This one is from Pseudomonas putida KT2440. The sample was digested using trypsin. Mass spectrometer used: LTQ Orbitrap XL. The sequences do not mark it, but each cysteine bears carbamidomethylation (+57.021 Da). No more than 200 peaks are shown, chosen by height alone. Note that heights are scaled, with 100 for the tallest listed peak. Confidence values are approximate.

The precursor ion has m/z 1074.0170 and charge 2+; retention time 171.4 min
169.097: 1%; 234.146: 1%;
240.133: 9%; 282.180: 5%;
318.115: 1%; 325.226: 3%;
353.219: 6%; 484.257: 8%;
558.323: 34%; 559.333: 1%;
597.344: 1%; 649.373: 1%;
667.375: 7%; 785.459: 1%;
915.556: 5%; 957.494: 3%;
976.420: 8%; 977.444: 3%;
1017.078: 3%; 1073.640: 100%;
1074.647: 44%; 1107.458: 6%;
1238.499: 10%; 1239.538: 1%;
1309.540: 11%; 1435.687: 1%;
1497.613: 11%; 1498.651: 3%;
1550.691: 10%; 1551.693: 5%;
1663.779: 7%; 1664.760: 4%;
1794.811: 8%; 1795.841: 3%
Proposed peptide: APALMIDDDTFGDVQPAGVSK - 0.99
PTMs: none; Molecular formula: C93H147N23O33S; Error: -2.7 ppm; Share of listed intensity explained: 32%; Bonds covered: 10 of 20; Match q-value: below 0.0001; Protein: NADH-quinone oxidoreductase subunit E (nuoE, Q88FH4); Measured neutral mass: 2146.019 Da; Order not fixed by the main ion series: A1-P2, D8-F11, G12-D13, V14-Q15, P16-V19, S20-K21
Fragment assignments:
169.097 b2
234.146 y2
240.133 b3
282.180 internal PAL
325.226 a4
353.219 b4
484.257 b5
558.323 y6
597.344 b6
785.459 y8
957.494 y10
1435.687 y14
1550.691 y15
1551.693 y15 iso1
1663.779 y16
1794.811 y17